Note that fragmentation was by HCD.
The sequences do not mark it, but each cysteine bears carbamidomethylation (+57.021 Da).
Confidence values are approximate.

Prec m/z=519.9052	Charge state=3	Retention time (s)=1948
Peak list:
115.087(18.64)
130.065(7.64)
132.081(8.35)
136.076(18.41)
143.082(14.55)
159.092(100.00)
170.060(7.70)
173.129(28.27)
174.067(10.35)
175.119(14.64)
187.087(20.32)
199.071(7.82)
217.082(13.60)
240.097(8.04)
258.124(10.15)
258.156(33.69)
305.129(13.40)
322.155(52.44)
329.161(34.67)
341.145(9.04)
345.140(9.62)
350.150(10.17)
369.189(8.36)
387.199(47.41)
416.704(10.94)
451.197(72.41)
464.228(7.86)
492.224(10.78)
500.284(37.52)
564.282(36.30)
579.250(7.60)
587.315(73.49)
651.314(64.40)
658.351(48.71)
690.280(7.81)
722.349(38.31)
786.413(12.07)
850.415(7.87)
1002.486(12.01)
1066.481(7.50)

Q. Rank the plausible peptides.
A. AAWYSEQASIEM(ox)R
Confidence: secure

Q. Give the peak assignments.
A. 159.09 immonium W | 587.32 y5-CH4SO | 451.20 y3 | 651.31 y5 | 322.16 y2 | 658.35 y6-CH4SO | 387.20 y3-CH4SO | 722.35 y6 | 500.28 y4-CH4SO | 564.28 y4 | 329.16 b3 | 258.16 y2-CH4SO | 115.09 a2 | 136.08 immonium Y | 175.12 y1 | 143.08 b2 | 217.08 internal-SE | 305.13 y2-NH3 | 786.41 y7-CH4SO | 1002.49 y9-CH4SO | 416.70 y7-H2O^2 | 492.22 b4 | 350.15 internal-WY | 258.12 internal-AW | 345.14 internal-SEQ | 850.42 y7 | 464.23 a4 | 199.07 internal-SE-H2O | 579.25 b5 | 1066.48 y9

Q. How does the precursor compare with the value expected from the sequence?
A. Since the calculated m/z is 519.9049, the error works out to +0.5 ppm.